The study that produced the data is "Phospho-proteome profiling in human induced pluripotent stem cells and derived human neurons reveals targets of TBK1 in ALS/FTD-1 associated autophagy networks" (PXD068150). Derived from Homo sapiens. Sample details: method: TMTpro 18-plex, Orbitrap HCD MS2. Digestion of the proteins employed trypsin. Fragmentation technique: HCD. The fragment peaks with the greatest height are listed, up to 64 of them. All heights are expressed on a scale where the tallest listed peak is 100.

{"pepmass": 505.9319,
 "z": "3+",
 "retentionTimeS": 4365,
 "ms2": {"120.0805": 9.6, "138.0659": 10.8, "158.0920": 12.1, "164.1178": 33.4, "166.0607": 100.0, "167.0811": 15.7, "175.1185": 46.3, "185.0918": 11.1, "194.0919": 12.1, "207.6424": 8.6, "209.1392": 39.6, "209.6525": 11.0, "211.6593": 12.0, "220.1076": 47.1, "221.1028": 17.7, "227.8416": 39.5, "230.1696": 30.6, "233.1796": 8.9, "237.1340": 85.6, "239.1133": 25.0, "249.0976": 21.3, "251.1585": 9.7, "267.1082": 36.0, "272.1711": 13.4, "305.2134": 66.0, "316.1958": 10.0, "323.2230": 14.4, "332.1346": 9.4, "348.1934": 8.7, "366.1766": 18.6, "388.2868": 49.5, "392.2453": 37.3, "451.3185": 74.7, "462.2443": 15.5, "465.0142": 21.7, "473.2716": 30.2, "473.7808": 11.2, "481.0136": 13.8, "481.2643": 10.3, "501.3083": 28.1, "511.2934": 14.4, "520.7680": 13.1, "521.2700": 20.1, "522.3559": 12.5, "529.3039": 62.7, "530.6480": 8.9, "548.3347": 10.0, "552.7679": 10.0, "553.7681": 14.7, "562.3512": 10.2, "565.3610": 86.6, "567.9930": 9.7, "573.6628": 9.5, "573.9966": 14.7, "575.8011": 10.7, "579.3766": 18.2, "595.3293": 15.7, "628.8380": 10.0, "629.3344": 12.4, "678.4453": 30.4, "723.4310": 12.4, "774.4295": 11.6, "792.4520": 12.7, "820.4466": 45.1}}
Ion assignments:
mz,ion
305.2134,cleaved tag
348.1934,b4-H3PO4 2+
392.2453,b1
451.3185,y1
473.2716,p-H3PO4 3+
501.3083,a2
511.2934,b2-H2O
522.3559,y2
529.3039,b2
553.7681,y8-H2O 2+
562.3512,y3-NH3
579.3766,y3
723.4310,y5
792.4520,y6-H3PO4
Proposed peptide: [TMTpro]-SHPS[Phospho]GSGAK[TMTpro]
Assignment confidence: 98%
Other possibilities: -
Theoretical neutral mass: 1514.7740 Da
Precursor error: -0.1 ppm
Explained intensity: 26%
Order not shown by the fragments: P3-S4, G5-S6